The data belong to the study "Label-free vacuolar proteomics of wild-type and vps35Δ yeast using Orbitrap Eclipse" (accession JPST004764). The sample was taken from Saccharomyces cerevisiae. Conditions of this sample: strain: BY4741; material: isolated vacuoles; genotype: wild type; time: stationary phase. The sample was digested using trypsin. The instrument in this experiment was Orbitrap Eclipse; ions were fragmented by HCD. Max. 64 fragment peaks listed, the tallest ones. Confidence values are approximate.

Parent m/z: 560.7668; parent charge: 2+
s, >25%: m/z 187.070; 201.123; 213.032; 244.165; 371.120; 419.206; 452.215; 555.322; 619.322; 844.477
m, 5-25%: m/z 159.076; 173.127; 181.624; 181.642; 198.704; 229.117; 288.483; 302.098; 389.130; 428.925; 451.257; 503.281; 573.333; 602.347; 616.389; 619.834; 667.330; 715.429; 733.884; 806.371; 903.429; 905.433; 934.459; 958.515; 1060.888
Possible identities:
* DADSISLPM(ox)R (99%)
PTMs: oxidation on M9; Calculated monoisotopic mass: 1119.5230 Da; Share of listed intensity explained: 34%; Protein: Single-stranded nucleic acid-binding protein (SBP1, P10080); Protein positions: 209-218; Order not shown by the fragments: D1-A2, S6-L7, P8-R10
Identified fragments:
a2: 159.076
b2: 187.070
b3: 302.098
b4-H2O: 371.120
b4: 389.130
y3: 419.206
y5-CH4SO: 555.322
y5: 619.322
y8: 934.459